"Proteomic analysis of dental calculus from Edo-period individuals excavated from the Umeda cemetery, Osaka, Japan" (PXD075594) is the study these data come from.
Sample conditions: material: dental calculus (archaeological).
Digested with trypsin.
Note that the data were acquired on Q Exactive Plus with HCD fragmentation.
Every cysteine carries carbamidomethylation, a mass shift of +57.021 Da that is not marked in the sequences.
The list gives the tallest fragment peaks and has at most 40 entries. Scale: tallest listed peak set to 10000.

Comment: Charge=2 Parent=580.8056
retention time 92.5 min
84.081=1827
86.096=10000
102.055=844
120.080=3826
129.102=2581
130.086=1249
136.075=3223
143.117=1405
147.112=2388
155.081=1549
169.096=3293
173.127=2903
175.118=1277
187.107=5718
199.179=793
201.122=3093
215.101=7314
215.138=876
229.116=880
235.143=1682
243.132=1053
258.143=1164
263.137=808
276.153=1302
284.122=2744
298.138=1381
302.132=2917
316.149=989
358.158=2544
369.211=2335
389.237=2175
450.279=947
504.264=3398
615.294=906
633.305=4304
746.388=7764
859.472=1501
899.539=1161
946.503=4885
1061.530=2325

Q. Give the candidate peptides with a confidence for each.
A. VDSLLEN[+0.9840]LEK (confidence 0.99)

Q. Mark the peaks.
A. imm. K-NH3 (84.081), imm. L/I (86.096), imm. E (102.055), y1-H2O (129.102), y1-NH3 (130.086), y1 (147.112), SL-CO internal (173.127), a2 (187.107), SL internal (201.122), b2 (215.101), LE-CO internal (215.138), N[+0.9840]L internal (229.116), LE internal (243.132), y2-H2O (258.143), y2 (276.153), b3-H2O (284.122), DSL-H2O internal (298.138), b3 (302.132), DSL internal (316.149), LEN[+0.9840] internal (358.158), y3 (389.237), y4 (504.264), y5-H2O (615.294), y5 (633.305), y6 (746.388), y7 (859.472), y8 (946.503), y9 (1061.530)

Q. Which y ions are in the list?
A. y1, y2, y3, y4, y5, y6, y7, y8 and y9.